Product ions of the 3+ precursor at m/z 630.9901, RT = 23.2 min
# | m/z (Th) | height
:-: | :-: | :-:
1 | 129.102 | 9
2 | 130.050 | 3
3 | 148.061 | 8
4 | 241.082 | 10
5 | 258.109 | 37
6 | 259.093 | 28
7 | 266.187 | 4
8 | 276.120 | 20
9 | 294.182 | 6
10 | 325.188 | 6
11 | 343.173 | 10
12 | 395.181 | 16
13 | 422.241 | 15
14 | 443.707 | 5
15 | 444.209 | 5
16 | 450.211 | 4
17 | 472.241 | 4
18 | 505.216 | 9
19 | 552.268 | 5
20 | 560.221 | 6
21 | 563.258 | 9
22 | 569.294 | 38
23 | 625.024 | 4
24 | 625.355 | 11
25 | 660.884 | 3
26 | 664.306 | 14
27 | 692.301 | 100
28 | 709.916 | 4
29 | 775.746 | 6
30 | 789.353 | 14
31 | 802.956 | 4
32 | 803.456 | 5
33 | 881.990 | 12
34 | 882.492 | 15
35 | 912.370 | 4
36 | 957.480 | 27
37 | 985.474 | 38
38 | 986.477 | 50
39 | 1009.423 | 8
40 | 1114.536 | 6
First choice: LSAQAKVLAPGASHPGEEE, probability 60%
Neutral mass: 1889.948 Da
Labelled peaks: 259.093: y2-H2O, 505.216: y10++, 148.061: y1, 1009.423: y10, 560.221: y5, 912.370: y9, 130.050: y1-H2O

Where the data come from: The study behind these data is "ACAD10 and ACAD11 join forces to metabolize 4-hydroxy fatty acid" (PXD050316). The biological material was derived from Homo sapiens. Recorded for this sample: material: cell lysate affinity pull-down; extract: anti-HA pull-down. Peptides were generated by digestion with Glu-C. Fragment spectra were generated by HCD and measured on Orbitrap Fusion Lumos.